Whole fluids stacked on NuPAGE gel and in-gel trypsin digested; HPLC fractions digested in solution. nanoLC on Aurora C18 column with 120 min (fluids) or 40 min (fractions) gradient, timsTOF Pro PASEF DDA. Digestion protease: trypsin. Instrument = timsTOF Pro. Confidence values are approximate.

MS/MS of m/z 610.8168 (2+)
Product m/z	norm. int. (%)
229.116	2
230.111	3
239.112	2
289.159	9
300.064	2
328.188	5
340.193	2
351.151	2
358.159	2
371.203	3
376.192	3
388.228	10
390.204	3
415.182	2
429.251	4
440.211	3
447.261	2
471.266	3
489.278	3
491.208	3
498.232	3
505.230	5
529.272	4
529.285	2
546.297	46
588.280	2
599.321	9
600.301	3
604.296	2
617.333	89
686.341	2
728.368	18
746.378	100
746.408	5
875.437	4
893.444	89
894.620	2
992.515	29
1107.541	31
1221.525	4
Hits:
* IDVFEAGTVGGR, 99%
Mods: none
Molecular formula: C53H85N15O18
Calculated mass: 1219.6197 Da
Precursor error: -0.5 ppm
Intensity explained: 89%
Bonds covered: 9 of 11
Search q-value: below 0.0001
Observed mass: 1219.619 Da
Peak assignments:
ion	m/z
y8	746.378
y9	893.444
y7	617.333
y6	546.297
y11	1107.541
y10	992.515
y8-H2O	728.368
y4	388.228
y3	289.159
y7-H2O	599.321
b3	328.188
y9-H2O	875.437
y6-NH3	529.272
y4-NH3	371.203
y5	489.278
y5-H2O	471.266
y7-NH3	600.301
int AGT	230.111
b2	229.116
b5	604.296